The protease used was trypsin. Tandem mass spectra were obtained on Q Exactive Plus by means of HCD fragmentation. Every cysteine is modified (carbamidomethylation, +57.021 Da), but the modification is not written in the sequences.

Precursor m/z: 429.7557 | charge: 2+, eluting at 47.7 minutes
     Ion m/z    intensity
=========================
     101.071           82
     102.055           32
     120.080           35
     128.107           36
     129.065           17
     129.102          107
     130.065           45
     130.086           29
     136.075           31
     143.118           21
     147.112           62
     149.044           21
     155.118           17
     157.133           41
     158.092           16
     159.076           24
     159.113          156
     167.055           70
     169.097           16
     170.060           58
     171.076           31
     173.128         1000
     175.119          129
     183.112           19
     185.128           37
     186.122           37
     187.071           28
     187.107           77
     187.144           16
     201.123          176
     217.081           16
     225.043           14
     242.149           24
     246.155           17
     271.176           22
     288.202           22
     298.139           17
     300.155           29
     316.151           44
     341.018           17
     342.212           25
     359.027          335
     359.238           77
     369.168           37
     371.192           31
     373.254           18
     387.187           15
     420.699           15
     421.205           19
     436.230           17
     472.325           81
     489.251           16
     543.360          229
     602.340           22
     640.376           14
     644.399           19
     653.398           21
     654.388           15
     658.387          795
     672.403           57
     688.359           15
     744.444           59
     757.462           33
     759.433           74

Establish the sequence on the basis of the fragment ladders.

The precursor's neutral mass is 857.497 Da, given m/z 429.7557 and charge 2+.

From a start of water plus a proton (19.018), the y ions read from the C-terminal end:
y1 175.119: +156.101 = R
y2 288.202: +113.083 = L/I
y3 359.238: +71.036 = A
y4 472.325: +113.087 = L/I
y5 543.360: +71.035 = A
y6 658.387: +115.027 = D
y7 757.462: +99.075 = V
Remaining mass between the last y ion and MH+: 101.04 = T

The b series is read from the N-terminus and starts from a proton (1.007):
b2 201.123: +200.116 = a gap that could be L/I + S, or T + V
b3 316.151: +115.028 = D
b4 387.187: +71.036 = A

Match: TVDAIALR, calculated mass 857.497 Da. The mass differences alone cannot distinguish L from I.

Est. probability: 99%
Peaks accounted for: 173.128 -> a2, 658.387 -> y6, 543.360 -> y5, 201.123 -> b2, 175.119 -> y1, 472.325 -> y4, 359.238 -> y3, 316.151 -> b3, 157.133 -> int. AI-CO, 185.128 -> int. AI, 757.462 -> y7, 371.192 -> int. DAIA, 300.155 -> int. DAI, 187.071 -> int. DA, 342.212 -> y3-NH3, 159.076 -> int. DA-CO, 271.176 -> y2-NH3, 288.202 -> y2, 183.112 -> b2-H2O, 298.139 -> b3-H2O, 158.092 -> y1-NH3, 387.187 -> b4, 640.376 -> y6-H2O